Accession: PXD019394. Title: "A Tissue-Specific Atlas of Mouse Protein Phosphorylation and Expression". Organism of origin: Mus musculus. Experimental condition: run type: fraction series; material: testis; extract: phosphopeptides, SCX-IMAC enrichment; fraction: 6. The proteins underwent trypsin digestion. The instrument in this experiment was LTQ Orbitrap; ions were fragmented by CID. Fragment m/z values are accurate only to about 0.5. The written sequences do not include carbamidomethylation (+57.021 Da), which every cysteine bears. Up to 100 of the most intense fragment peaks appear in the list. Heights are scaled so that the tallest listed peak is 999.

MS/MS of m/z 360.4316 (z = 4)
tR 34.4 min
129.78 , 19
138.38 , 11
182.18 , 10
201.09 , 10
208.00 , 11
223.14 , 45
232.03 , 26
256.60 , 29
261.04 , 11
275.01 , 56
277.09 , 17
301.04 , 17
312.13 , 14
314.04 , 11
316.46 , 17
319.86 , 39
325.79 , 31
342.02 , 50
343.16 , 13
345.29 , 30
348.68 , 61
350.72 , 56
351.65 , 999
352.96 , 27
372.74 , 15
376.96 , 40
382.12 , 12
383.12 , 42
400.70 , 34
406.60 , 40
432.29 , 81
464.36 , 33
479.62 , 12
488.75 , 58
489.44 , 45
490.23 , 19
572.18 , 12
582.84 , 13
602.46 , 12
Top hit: HHSTIVYHWMK
Posterior probability: 0.99
PTMs: none; Molecular formula: C67H95N19O15S; Precursor error: -0.2 ppm; Share of listed intensity explained: 8%; Taxon: Mus musculus; Measured neutral mass: 1437.697 Da
Matched peaks: y6(2+) = 432.29, b2 = 275.01, y3 = 464.36